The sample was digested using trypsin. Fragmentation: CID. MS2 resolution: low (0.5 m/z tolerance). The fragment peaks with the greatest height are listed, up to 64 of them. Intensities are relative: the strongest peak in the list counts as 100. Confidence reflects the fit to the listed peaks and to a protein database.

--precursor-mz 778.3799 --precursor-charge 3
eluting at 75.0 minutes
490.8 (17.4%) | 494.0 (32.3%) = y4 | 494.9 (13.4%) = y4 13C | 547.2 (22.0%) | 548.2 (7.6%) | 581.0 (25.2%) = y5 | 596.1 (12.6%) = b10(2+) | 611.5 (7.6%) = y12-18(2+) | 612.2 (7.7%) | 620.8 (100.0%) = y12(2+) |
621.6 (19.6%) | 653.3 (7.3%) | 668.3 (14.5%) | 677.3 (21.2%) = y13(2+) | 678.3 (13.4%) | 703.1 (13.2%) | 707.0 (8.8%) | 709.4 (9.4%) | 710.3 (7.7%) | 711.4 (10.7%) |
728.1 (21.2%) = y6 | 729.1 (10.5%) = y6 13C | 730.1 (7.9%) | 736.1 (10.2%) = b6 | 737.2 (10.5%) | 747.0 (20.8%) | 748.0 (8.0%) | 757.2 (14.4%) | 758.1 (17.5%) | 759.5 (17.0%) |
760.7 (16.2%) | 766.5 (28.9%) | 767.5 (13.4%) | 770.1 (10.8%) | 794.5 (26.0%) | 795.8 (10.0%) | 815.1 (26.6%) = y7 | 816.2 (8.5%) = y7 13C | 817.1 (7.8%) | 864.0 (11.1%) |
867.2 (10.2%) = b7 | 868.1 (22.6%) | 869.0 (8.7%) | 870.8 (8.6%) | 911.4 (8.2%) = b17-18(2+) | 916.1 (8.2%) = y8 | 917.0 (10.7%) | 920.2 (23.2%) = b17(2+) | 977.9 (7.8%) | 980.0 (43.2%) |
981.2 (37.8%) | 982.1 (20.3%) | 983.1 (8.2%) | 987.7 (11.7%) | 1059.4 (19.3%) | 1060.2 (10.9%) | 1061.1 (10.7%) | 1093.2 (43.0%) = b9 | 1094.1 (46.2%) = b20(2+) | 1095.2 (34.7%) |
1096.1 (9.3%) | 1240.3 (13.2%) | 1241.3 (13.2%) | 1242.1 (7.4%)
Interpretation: LAM[Oxidation]QEFMILPVGATSFSEAM[Oxidation]K
Confidence: 0.70
Runners-up: LAMQEFM[Oxidation]ILPVGATSFSEAM[Oxidation]K, probability 0.30
These differ only in where the modification sits.
Measured neutral mass: 2332.118 Da